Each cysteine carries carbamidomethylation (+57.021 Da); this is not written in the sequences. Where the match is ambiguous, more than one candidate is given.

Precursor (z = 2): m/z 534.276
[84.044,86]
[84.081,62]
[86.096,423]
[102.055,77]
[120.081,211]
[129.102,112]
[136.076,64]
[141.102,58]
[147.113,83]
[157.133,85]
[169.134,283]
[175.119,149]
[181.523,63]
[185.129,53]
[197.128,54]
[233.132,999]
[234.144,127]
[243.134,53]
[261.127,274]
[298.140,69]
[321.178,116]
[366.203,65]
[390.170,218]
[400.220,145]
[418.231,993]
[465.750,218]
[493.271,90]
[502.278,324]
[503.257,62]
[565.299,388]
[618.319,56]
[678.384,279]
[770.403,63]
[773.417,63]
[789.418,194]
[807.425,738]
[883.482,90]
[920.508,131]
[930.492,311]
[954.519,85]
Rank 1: M(+15.99)IELFPSSK - 99%
Modifications: oxidation on M1; Bonds covered: 8 of 8; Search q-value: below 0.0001; From protein: RNA recognition motif-containing protein (TGME49_236540, S8EZK4); Precursor neutral mass: 1066.537 Da
Fragment ions: immonium E-H2O at 84.044, immonium K-NH3 at 84.081, immonium L/I at 86.096, immonium E at 102.055, immonium F at 120.081, y1-H2O at 129.102, y1 at 147.113, b2-CH4SO at 197.128, a2 at 233.132, y2 at 234.144, int(IE) at 243.134, b2 at 261.127, y3 at 321.178, b3 at 390.170, y4-H2O at 400.220, y4 at 418.231, precursor-CH4SO++ at 502.278, b4 at 503.257, y5 at 565.299, y6 at 678.384, y7-H2O at 789.418, y7 at 807.425, y8 at 920.508

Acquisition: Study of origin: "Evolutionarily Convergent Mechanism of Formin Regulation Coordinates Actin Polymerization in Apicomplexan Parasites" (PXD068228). The biological material was derived from Toxoplasma gondii ME49. Recorded for this sample: strain: ME49; extract: in-gel tryptic digest. Digest: trypsin. Source instrument: Orbitrap Eclipse.